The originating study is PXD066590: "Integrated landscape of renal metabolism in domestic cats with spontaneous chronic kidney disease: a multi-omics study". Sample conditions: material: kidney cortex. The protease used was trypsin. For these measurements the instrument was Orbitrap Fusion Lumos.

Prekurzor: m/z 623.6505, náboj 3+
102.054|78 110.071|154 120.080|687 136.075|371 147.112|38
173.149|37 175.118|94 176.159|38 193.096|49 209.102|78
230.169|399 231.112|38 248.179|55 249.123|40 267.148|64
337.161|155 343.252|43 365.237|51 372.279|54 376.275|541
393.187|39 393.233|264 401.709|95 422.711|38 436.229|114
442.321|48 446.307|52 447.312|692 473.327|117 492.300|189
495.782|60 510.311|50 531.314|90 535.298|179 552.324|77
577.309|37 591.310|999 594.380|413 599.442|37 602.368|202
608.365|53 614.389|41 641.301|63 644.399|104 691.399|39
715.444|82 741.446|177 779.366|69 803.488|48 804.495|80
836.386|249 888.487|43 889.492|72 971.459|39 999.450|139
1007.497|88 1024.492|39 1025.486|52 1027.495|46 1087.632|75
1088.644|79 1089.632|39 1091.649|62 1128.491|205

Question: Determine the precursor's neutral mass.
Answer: 1867.930 Da, the result of (m/z minus 1.00728) times 3.

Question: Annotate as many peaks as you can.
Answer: imm E at 102.054, imm H at 110.071, imm F at 120.080, imm Y at 136.075, b2 at 209.102, cleaved tag at 230.169, b3 at 337.161, y1 at 376.275, b4 at 436.229, y2 at 447.312, b5 at 535.298, y3 at 594.380, y4 at 741.446, b7 at 779.366, b8 at 836.386, a9 at 971.459, b9 at 999.450, b10 at 1128.491

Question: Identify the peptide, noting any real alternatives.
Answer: AHQVVEDGYEFFAK(+229.16)
Confidence: 99%